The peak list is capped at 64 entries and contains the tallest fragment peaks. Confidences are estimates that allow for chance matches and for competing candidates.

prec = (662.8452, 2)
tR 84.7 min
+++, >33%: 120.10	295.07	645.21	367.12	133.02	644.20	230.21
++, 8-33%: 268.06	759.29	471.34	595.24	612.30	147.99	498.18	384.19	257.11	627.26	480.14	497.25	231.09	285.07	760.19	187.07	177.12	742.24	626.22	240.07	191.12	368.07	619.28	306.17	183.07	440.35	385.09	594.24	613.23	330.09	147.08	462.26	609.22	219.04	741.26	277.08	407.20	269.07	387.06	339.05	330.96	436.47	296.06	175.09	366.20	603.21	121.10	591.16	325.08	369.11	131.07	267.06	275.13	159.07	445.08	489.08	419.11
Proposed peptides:
- [Carbamidomethyl]-QVVIDFLSAFE, likely, 70%
Ions assigned:
ion	m/z
y1+	147.99
y2+	295.07
b2+	285.07
b3+	384.19
b4+	497.25
b5+	612.30
b6+	759.29
y2-H2O+	277.08
b2-H2O+	267.06
b2-NH3+	268.06
b3-NH3+	367.12
b4-NH3+	480.14
b5-H2O+	594.24
b5-NH3+	595.24
a2+	257.11
b3-H2O+ or y3+	366.20
imm. F	120.10
b3-NH3+ isotope	368.07
b5+ isotope	613.23
b6+ isotope	760.19

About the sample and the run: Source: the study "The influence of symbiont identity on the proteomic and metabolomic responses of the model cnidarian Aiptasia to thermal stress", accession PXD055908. Sample from Exaiptasia diaphana. The sample: material: host tissue fraction (symbionts removed). The peptides result from digestion with trypsin. Run on Orbitrap Fusion Lumos, fragmented with HCD. MS2 resolution: low (0.5 m/z tolerance).